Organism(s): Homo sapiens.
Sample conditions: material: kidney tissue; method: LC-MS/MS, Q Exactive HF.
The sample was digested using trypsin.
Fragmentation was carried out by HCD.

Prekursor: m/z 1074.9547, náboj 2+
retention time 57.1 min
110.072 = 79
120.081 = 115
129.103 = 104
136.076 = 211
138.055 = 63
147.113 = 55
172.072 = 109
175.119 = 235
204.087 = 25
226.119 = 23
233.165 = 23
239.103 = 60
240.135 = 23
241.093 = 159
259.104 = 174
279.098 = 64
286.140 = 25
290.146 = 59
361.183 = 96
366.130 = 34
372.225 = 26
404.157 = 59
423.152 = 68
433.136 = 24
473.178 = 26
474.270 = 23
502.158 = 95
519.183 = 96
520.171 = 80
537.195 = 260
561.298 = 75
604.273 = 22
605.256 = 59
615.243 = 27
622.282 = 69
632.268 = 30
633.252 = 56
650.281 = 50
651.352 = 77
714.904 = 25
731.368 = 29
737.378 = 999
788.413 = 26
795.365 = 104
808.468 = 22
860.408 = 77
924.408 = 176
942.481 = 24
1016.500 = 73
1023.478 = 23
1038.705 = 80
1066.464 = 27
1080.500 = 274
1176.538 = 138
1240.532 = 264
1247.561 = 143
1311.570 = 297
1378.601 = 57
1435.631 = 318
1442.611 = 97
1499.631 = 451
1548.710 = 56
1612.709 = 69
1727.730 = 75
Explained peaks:
y1+ +R	175.12
y2+ +D	290.15
y3+ +A	361.18
y4+ +L	474.27
y5+ +S	561.30
y7+ +SM(+15.99)	795.37
y8+ +E	924.41
y9+ +V	1023.48
y10+ +G	1080.50
y11+ +C(+57.02)	1240.53
y12+ +A	1311.57
y13+ +M	1442.61
y14+ +G	1499.63
y15+ +I	1612.71
y16+ +D	1727.73
b2+ +NG	172.07
b3+ +S	259.10
b5+ +YD	537.20
b6+ +I	650.28
y7-CH4SO+	731.37
y8-CH4SO+	860.41
y10-CH4SO+	1016.50
y11-CH4SO+	1176.54
y14-CH4SO+	1435.63
y15-CH4SO+	1548.71
b3-H2O+	241.09
b4-H2O+	404.16
b5-H2O+	519.18
b5-NH3+	520.17
b6-H2O+	632.27
b6-NH3+	633.25
a6+	622.28
int(YD)	279.10
int(DIG)	286.14
int(SYD)	366.13
int(GSYD)	423.15
imm. Y	136.08
Potential peptides:
1. NGSYDIGMAC(+57.02)GVESM(+15.99)SLADR (99%)
Modifications: carbamidomethylation on C10 and oxidation on M15
Elemental formula: C85H137N25O34S3
Precursor error: +1.2 ppm
Explained intensity: 66%
Source protein: 3-ketoacyl-CoA thiolase, peroxisomal (ACAA1, P09110)
Protein positions: 139-158
Species: Homo sapiens